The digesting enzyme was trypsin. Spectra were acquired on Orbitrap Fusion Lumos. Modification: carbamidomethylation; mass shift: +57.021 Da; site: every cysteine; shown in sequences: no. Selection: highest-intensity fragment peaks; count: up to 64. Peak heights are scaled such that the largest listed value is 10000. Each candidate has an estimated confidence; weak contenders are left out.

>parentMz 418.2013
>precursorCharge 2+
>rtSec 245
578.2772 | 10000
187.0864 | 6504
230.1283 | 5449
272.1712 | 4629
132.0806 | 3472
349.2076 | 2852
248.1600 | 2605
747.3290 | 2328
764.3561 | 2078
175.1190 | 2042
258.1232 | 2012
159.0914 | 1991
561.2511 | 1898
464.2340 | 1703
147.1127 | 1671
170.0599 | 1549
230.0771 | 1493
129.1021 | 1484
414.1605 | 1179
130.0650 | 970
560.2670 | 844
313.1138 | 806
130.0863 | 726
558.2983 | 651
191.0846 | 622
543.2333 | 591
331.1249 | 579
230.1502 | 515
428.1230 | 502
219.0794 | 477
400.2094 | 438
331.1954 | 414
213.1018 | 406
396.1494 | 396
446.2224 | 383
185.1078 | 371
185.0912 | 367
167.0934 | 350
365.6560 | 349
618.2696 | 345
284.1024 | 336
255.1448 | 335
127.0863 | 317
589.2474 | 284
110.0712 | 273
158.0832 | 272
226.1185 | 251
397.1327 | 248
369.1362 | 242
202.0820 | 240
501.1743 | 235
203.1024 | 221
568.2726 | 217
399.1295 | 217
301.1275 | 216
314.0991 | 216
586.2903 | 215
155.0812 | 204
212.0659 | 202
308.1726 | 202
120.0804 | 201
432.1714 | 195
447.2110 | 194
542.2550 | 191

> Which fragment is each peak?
{"147.1127": "y1+ +K", "248.1600": "y2+ +T", "349.2076": "y3+ +T", "464.2340": "y4+ +D", "578.2772": "y5+ +N", "764.3561": "y6+ +W", "258.1232": "b2+ +AW", "129.1021": "y1-H2O+", "130.0863": "y1-NH3+", "230.1502": "y2-H2O+", "331.1954": "y3-H2O+", "446.2224": "y4-H2O+", "447.2110": "y4-NH3+", "560.2670": "y5-H2O+", "561.2511": "y5-NH3+", "747.3290": "y6-NH3+", "230.1283": "a2+", "185.0912": "internal-TT-H2O", "202.0820": "internal-ND-CO", "203.1024": "internal-TT", "230.0771": "internal-ND", "301.1275": "internal-WN", "313.1138": "internal-NDT-H2O", "331.1249": "internal-NDT", "432.1714": "internal-NDTT", "159.0914": "imm W"}

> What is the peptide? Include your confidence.
1. AWNDTTK: 0.99

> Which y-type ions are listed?
y1, y2, y3, y4, y5 and y6.

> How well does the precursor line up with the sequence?
Theoretical m/z 418.2009; mass error +1.0 ppm.

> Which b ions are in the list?
b2.